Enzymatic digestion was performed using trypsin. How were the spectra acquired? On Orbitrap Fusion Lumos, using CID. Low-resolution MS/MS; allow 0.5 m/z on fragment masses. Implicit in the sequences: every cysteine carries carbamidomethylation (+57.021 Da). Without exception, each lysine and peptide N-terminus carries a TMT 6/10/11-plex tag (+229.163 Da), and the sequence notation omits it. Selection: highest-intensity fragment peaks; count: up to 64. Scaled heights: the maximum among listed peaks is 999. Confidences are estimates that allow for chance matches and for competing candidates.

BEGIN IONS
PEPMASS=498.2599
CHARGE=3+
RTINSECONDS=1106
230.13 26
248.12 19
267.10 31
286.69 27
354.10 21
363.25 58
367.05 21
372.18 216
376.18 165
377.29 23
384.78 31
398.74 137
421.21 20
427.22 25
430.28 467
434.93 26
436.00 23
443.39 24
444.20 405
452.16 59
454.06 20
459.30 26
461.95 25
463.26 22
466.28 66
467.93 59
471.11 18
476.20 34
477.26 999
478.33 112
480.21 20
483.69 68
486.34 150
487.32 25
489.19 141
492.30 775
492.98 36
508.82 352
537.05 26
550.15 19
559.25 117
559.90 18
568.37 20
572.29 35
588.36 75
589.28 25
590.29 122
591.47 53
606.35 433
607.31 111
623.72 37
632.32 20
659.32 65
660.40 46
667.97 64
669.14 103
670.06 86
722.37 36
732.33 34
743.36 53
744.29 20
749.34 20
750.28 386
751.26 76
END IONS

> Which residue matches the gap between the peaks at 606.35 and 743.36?
Taking the difference yields 137.01, in agreement with histidine (H), residue mass 137.06.

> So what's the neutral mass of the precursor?
1491.758 Da, which is the difference m/z − 1.00728 multiplied by 3.

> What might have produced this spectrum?
CVTCHETK 99%

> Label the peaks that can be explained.
- y4 2+, 372.18
- y1, 376.18
- y1 iso1, 377.29
- b5 2+, 444.20
- y5 2+, 452.16
- y2-H2O, 459.30
- y2, 477.26
- y2 iso1, 478.33
- b2, 489.19
- parent-H2O 3+, 492.30
- b6 2+, 508.82
- b7 2+, 559.25
- b3-H2O, 572.29
- b3, 590.29
- b3 iso1, 591.47
- y3, 606.35
- y3 iso1, 607.31
- y4, 743.36
- y4 iso1, 744.29
- b4, 750.28
- b4 iso1, 751.26

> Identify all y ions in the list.
y1, y2, y3, y4 and y5.